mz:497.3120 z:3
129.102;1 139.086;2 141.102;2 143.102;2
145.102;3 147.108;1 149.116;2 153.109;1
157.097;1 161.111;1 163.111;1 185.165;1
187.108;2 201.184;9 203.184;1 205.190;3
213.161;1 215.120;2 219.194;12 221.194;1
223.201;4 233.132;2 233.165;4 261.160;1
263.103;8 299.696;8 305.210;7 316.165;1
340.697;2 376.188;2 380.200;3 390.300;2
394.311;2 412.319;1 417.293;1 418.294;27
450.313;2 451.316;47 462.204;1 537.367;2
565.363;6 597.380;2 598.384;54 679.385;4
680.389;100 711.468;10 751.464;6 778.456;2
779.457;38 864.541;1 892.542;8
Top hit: [+304.2054]-LFDVLFK[+304.2054]
Confidence: 0.99
Mods: an iTRAQ 8-plex tag on the N-terminus and an iTRAQ 8-plex tag on K7 | Molecular formula: C59[13C]14H116N14[15N]2O16 | Calculated monoisotopic mass: 1488.9166 Da | Intensity explained: 80% | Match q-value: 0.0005 | Protein match: Uncharacterized protein (PHATRDRAFT_44779, B7FVL9) | Taxon: Phaeodactylum tricornutum | Precursor neutral mass: 1488.914 Da | Order not shown by the fragments: none
Fragment ions: internal VL-CO (185.17); internal VL (213.16); internal LF-CO (233.17); internal LF (261.16); internal FD (263.10); y2^2 (299.70); tag ion (305.21); a1 (390.30); b1 (418.29); y1 (451.32); a2 (537.37); b2 (565.36); y2 (598.38); b3 (680.39); y3 (711.47); a4 (751.46); b4 (779.46); a5 (864.54); b5 (892.54)

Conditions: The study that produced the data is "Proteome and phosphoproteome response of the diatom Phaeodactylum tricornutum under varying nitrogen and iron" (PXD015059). The biological material was derived from Phaeodactylum tricornutum. The sample: material: cells. Digestion protease: trypsin. Spectra from LTQ Orbitrap Velos.